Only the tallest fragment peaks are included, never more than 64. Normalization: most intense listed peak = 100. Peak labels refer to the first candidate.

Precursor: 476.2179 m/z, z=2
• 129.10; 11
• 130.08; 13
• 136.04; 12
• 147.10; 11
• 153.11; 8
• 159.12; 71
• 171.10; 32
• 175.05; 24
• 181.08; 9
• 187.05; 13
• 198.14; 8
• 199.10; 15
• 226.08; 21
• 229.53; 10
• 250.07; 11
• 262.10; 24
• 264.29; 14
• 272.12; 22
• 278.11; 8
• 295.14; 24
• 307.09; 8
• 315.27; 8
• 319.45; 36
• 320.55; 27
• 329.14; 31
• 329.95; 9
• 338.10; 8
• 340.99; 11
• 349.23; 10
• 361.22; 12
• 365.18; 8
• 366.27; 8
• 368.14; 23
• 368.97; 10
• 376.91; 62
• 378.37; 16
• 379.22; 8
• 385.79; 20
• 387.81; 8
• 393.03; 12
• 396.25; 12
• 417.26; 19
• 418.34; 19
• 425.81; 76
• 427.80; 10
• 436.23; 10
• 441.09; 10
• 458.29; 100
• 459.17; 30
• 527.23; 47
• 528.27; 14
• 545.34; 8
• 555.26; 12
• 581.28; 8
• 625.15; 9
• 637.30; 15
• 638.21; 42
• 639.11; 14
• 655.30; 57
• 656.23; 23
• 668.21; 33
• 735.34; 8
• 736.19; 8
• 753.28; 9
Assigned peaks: 175.05 y1 +R, 262.10 y2 +S, 361.22 y3 +V, 458.29 y4 +P, 625.15 y5 +S(ph), 753.28 y6 +Q, 425.81 y7^2+ +P, 199.10 b2 +TP, 527.23 y5-98, 655.30 y6-98, 735.34 y6-18, 181.08 b2-18, 396.25 b4-98, 171.10 a2, 376.91 y7-98^2+ or y6^2+, 459.17 y4 isotope, 528.27 y5-98 isotope, 656.23 y6-98 isotope
Sequences that fit:
1. TPQS(ph)PVSR (99%)
PTMs: phosphorylation on S4
Elemental formula: C36H63N12O16P
Theoretical neutral mass: 950.4223 Da
Matched intensity: 44%
Backbone bonds with an ion: 7 of 7
Protein match: FH1/FH2 domain-containing protein 1 (Fhod1, Q6P9Q4)
Residues: 499-506
Protein's organism: Mus musculus

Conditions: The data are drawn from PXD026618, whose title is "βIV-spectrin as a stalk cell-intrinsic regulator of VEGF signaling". The sample was taken from Mus musculus. Note that the instrument was Orbitrap Fusion Lumos. Fragment masses are of low resolution, good to about 0.5 m/z.